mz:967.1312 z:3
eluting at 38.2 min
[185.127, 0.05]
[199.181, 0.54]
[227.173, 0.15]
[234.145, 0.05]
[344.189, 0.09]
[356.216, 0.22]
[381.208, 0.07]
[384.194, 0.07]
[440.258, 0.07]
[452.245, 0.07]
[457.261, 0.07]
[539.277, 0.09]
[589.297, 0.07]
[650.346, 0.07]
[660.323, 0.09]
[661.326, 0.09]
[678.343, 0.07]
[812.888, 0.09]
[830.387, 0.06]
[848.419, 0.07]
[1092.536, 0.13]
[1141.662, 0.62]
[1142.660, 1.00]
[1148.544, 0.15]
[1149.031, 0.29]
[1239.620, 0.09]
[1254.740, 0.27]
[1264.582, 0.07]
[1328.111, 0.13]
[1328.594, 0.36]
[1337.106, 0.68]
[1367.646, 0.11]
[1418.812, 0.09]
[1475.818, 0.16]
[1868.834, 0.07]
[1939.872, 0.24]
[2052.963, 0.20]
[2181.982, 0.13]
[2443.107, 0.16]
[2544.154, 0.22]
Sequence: LIETFNEIAEDQEQFDKFYSAFSK
Confidence in the match: 99%
Modified residues: none; Backbone bonds with an ion: 16 of 23; Measured neutral mass: 2898.372 Da
Annotated peaks:
[185.127, 0.05] [IA internal]
[199.181, 0.54] [a2]
[227.173, 0.15] [b2]
[234.145, 0.05] [y2]
[344.189, 0.09] [unassigned]
[356.216, 0.22] [b3]
[381.208, 0.07] [y3]
[384.194, 0.07] [unassigned]
[440.258, 0.07] [unassigned]
[452.245, 0.07] [y4]
[457.261, 0.07] [b4]
[539.277, 0.09] [y5]
[589.297, 0.07] [unassigned]
[650.346, 0.07] [unassigned]
[660.323, 0.09] [unassigned]
[661.326, 0.09] [unassigned]
[678.343, 0.07] [unassigned]
[812.888, 0.09] [y13++]
[830.387, 0.06] [b7-NH3]
[848.419, 0.07] [unassigned]
[1092.536, 0.13] [y9]
[1141.662, 0.62] [unassigned]
[1142.660, 1.00] [unassigned]
[1148.544, 0.15] [y19++]
[1149.031, 0.29] [unassigned]
[1239.620, 0.09] [y10]
[1254.740, 0.27] [unassigned]
[1264.582, 0.07] [unassigned]
[1328.111, 0.13] [y22-H2O++]
[1328.594, 0.36] [y22-NH3++]
[1337.106, 0.68] [y22++]
[1367.646, 0.11] [y11]
[1418.812, 0.09] [unassigned]
[1475.818, 0.16] [unassigned]
[1868.834, 0.07] [y15]
[1939.872, 0.24] [y16]
[2052.963, 0.20] [y17]
[2181.982, 0.13] [y18]
[2443.107, 0.16] [y20]
[2544.154, 0.22] [y21]

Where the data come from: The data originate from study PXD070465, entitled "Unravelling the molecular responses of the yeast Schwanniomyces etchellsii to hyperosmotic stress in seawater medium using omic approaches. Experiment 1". Sample conditions: organism: Schwanniomyces etchellsii; strain: CECT 11406; material: yeast cells. The protein sample was treated with trypsin for digestion. The data come from TripleTOF 6600+.